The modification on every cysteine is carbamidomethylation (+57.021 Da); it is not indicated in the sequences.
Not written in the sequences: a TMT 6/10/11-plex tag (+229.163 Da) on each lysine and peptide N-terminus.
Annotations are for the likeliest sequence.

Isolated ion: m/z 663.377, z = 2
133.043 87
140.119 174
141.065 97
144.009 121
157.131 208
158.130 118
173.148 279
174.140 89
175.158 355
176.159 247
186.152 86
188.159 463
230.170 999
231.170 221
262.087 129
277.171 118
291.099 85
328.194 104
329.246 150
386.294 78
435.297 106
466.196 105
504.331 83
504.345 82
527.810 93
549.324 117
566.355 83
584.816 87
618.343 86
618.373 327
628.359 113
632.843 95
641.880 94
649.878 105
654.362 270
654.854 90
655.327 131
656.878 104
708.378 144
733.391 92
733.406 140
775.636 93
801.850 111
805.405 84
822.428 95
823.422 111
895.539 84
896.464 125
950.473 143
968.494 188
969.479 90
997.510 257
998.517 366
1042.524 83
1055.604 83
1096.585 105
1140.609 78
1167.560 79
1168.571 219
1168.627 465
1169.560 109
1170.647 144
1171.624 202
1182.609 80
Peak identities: 230.170 whole tag; 618.373 y4; 654.362 precursor-H2O++; 997.510 y7; 708.378 b4; 950.473 b7; 733.406 y5; 896.464 y6; 822.428 b5; 654.854 precursor-NH3++; 504.331 y3
Best hit: VTYDNAGK (firm)
Modified residues: only the fixed ones
Chemical formula: C53[13C]8H98N12[15N]2O18
Calculated mass: 1324.7393 Da
Backbone bonds with an ion: 6 of 7
Source protein: Uricase (HaLaN_03488, A0A699YNZ5)
Observed mass: 1324.739 Da
Specificity: one end was not made by the enzyme
Stretches of unproven order: A6-G7

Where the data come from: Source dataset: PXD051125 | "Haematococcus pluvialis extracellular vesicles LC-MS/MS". Recorded for this sample: organism: Haematococcus pluvialis; material: extracellular vesicles from culture medium; treatment: high light (350 µmol/m2/s) and sodium acetate (45 mM) stress; extract: exosome protein extraction kit, tryptic peptides; method: TMT labelling, HPLC fractionation, LC-MS/MS. The peptides come from proteins digested with trypsin.